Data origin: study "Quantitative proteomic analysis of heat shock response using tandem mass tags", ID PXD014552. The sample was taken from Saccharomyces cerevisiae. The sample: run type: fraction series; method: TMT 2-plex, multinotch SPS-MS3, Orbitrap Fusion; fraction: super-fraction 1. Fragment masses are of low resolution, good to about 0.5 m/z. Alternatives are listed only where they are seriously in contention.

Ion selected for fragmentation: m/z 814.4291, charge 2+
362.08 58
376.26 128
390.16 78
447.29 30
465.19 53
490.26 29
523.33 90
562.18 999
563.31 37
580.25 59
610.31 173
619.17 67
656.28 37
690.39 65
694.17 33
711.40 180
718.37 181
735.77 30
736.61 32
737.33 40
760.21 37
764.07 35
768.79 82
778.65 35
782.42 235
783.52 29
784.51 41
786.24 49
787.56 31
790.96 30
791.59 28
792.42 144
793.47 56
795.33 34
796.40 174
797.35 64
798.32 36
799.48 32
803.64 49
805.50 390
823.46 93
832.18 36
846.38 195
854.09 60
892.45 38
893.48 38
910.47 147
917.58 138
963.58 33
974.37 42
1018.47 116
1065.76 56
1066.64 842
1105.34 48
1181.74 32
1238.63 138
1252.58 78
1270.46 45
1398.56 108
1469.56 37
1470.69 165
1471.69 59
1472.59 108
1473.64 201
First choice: (tmt)-C(cam)GDGVQATSFK(tmt)
ID confidence: 0.99
Formula: C64[13C]8H116N16[15N]2O22S | Calculated monoisotopic mass: 1626.8441 Da | Precursor error: -0.3 ppm | From protein: H/ACA ribonucleoprotein complex subunit GAR1 (GAR1, P28007) | Position in protein: 94-104 | Protein's organism: Saccharomyces cerevisiae | Measured neutral mass: 1626.844 Da | Residues whose order the peaks leave open: none
Peaks accounted for:
362.08 58 ?
376.26 128 y1
390.16 78 b1
447.29 30 b2
465.19 53 ?
490.26 29 ?
523.33 90 y2
562.18 999 b3
563.31 37 b3 isotope
580.25 59 ?
610.31 173 y3
619.17 67 b4
656.28 37 ?
690.39 65 a5
694.17 33 ?
711.40 180 y4
718.37 181 b5
735.77 30 ?
736.61 32 ?
737.33 40 ?
760.21 37 ?
764.07 35 ?
768.79 82 ?
778.65 35 ?
782.42 235 y5
783.52 29 y5 isotope
784.51 41 ?
786.24 49 ?
787.56 31 ?
790.96 30 ?
791.59 28 ?
792.42 144 ?
793.47 56 ?
795.33 34 ?
796.40 174 ?
797.35 64 ?
798.32 36 ?
799.48 32 ?
803.64 49 ?
805.50 390 p-H2O++
823.46 93 ?
832.18 36 ?
846.38 195 b6
854.09 60 ?
892.45 38 y6-H2O
893.48 38 y6-NH3
910.47 147 y6
917.58 138 b7
963.58 33 ?
974.37 42 ?
1018.47 116 b8
1065.76 56 ?
1066.64 842 y8
1105.34 48 ?
1181.74 32 y9
1238.63 138 y10
1252.58 78 b10
1270.46 45 ?
1398.56 108 ?
1469.56 37 ?
1470.69 165 ?
1471.69 59 ?
1472.59 108 ?
1473.64 201 ?